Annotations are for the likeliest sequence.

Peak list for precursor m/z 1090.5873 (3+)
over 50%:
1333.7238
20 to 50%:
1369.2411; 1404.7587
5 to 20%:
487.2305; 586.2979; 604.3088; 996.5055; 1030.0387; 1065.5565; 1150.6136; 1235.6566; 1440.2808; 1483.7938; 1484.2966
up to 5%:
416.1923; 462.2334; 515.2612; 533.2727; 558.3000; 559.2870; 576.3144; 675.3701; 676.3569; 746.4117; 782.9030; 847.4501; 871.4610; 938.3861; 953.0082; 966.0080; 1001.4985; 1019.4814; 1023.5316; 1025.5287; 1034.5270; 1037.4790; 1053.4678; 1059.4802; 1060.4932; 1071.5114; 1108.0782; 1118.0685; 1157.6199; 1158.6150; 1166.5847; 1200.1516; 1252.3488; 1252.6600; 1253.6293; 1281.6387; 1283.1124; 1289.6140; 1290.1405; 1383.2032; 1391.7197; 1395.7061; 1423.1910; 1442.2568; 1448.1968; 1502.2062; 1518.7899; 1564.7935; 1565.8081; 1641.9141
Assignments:
1333.72 → y28++
1369.24 → y29++
1404.76 → y30++
1484.30 → y32++ 13C
604.31 → b7
586.30 → b7-H2O
1440.28 → y31++
1483.79 → y32++
1150.61 → y24++
1030.04 → y21++
1065.56 → y22++
1235.66 → y26++
533.27 → b6
1200.15 → y25++
462.23 → b5
515.26 → b6-H2O
576.31 → a7
1518.79 → y13
966.01 → y19++
871.46 → b10
Candidate: FGVSAAAPVAVVAAGAGAAAAAPAEEKTEFDVILK, 90%
Elemental formula: C148H237N37O46
Intensity explained: 72%
Precursor neutral mass: 3268.740 Da

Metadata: Sample conditions: organism: acid mine drainage microbial community; material: biofilm; time: time point 0; setting: laboratory bioreactor, 40 °C, aerobic. Proteins were subjected to digestion with trypsin. The spectra come from LTQ Orbitrap Velos, and fragmentation was by CID.